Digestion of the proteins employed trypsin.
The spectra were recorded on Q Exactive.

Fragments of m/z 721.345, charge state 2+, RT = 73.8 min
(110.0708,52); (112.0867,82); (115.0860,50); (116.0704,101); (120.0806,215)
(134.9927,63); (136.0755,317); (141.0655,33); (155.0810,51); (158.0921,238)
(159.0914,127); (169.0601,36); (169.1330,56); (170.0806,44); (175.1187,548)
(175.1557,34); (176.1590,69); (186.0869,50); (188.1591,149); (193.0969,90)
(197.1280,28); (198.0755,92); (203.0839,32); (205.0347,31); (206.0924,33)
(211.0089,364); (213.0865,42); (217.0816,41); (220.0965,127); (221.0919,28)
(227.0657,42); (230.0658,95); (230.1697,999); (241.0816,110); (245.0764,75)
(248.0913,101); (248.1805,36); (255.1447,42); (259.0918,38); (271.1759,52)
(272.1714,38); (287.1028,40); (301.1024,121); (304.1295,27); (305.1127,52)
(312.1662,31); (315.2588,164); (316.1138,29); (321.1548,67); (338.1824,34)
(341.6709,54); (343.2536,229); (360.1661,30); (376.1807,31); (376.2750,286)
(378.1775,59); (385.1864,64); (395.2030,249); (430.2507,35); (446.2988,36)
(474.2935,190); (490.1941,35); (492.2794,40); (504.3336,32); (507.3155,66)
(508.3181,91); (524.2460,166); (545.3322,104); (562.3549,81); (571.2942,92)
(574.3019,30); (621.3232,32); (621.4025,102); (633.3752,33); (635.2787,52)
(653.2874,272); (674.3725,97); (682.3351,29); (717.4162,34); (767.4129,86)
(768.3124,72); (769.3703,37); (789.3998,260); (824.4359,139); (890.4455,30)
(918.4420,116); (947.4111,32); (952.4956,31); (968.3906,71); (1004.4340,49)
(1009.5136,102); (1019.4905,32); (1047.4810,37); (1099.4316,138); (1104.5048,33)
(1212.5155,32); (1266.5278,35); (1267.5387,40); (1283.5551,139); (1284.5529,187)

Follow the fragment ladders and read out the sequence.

The neutral mass is 1440.675 Da for the 2+ precursor at m/z 721.345.

y series, reading in from the C-terminus, initial value water plus a proton (19.018):
y1 175.1187: +156.1009 = R
y2 338.1824: +163.0637 = Y
y3 395.2030: +57.0206 = G
y4 524.2460: +129.0430 = E
y5 653.2874: +129.0414 = E
y6 768.3124: +115.0250 = D
y8 968.3906: +200.0782 = a gap that could be A + E
y9 1099.4316: +131.0410 = M
Whole peptide (MH+) minus the last y ion: 342.25 = L/I with the terminal +229.16

Reading the b ions from the N-terminus, with a proton (1.007) as the start:
b1 343.2536: +342.2463 = L/I with the terminal +229.16
b2 474.2935: +131.0399 = M
b3 545.3322: +71.0387 = A
b4 674.3725: +129.0403 = E
b5 789.3998: +115.0273 = D
b6 918.4420: +129.0422 = E
b7 1047.4810: +129.0390 = E
b8 1104.5048: +57.0238 = G
Whole peptide (MH+, less water) minus the last b ion: 319.17 = a gap that could be R + Y

The match is the peptide [TMT6plex]-LMAEDEEGYR. Its calculated mass is 1440.676 Da. Telling L from I takes more than these masses.

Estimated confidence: very strong, 99%
Fragment annotation:
| m/z | ion |
|---|---|
| 112.0867 | Imm-R-NH3 |
| 136.0755 | Imm-Y |
| 158.0921 | y1-NH3 |
| 175.1187 | y1 |
| 230.1697 | tag ion |
| 315.2588 | a1 |
| 316.1138 | internal-AED |
| 321.1548 | y2-NH3 |
| 338.1824 | y2 |
| 343.2536 | b1 |
| 378.1775 | y3-NH3 |
| 395.2030 | y3 |
| 446.2988 | a2 |
| 474.2935 | b2 |
| 524.2460 | y4 |
| 545.3322 | b3 |
| 635.2787 | y5-H2O |
| 653.2874 | y5 |
| 674.3725 | b4 |
| 768.3124 | y6 |
| 789.3998 | b5 |
| 890.4455 | a6 |
| 918.4420 | b6 |
| 968.3906 | y8 |
| 1019.4905 | a7 |
| 1047.4810 | b7 |
| 1099.4316 | y9 |
| 1104.5048 | b8 |
Further peaks fit a co-eluting peptide: [TMT6plex]-SAGEEEDGPVLTDEQK[TMT6plex], charge 3, m/z 721.37; its peaks: y1 376.2750, y2 504.3336, b4 574.3019, y3 633.3752, b7 947.4111, b8 1004.4340